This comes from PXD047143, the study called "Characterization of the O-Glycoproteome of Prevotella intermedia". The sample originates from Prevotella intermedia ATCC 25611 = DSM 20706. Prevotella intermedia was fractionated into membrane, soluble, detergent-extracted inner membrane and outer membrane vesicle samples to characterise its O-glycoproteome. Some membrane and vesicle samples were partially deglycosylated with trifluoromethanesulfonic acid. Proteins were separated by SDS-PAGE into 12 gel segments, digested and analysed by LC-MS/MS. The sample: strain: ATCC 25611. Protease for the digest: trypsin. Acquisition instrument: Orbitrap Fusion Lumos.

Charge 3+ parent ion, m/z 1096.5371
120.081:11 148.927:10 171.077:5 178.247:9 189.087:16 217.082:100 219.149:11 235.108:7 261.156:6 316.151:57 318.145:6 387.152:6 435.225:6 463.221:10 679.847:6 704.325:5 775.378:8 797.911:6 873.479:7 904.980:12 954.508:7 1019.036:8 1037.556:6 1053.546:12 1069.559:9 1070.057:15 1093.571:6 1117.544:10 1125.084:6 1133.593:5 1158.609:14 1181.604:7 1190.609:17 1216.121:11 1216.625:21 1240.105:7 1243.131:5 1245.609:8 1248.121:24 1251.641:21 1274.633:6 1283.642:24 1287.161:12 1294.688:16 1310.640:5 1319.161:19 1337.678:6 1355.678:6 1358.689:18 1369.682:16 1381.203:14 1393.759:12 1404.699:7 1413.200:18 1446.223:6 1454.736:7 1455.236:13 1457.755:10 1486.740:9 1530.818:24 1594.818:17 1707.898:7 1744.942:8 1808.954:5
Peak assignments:
120.08  imm(F)
189.09  a2
217.08  b2
235.11  internal FS
261.16  y2
316.15  b3
435.23  a4
463.22  b4
679.85  y12^2+
704.33  b7-H2O
775.38  y7
797.91  y14^2+
904.98  y16^2+
954.51  y17^2+
1019.04  y18^2+
1037.56  y19-CH4SO^2+
1053.55  y10-CH4SO
1069.56  y19^2+
1070.06  y19^2+ 13C
1117.54  y10
1125.08  y20-NH3^2+
1133.59  y20^2+
1158.61  y21-CH4SO^2+
1181.60  y21-H2O^2+
1190.61  y21^2+
1216.12  y22-CH4SO^2+
1216.63  y22-CH4SO^2+ 13C
1245.61  y11
1248.12  y22^2+
1251.64  y23-CH4SO^2+
1274.63  y23-H2O^2+
1283.64  y23^2+
1287.16  y24-CH4SO^2+
1294.69  y12-CH4SO
1310.64  y24-NH3^2+
1319.16  y24^2+
1337.68  y25-CH4SO^2+
1358.69  y12
1369.68  y25^2+
1381.20  y26-CH4SO^2+
1393.76  y13-CH4SO
1404.70  y26-NH3^2+
1413.20  y26^2+
1454.74  y27-CH4SO^2+
1455.24  y27-CH4SO^2+ 13C
1457.76  y13
1486.74  y27^2+
1530.82  y14-CH4SO
1594.82  y14
1707.90  y15
1744.94  y16-CH4SO
1808.95  y16
Assignment: SEVFSTAADNQTEVTIHVLQGERPM[Oxidation]AAQNK [very high, 99%]
Modifications: oxidation on M25
Chemical formula: C138H223N41O50S
Bonds covered: 21 of 29
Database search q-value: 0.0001
From protein: Chaperone protein DnaK (dnaK, A0A2G8I9B2)
Taxon: Prevotella intermedia
Measured neutral mass: 3286.589 Da
Residues whose order the peaks leave open: S1-E2, G21-R23, P24-Q28, N29-K30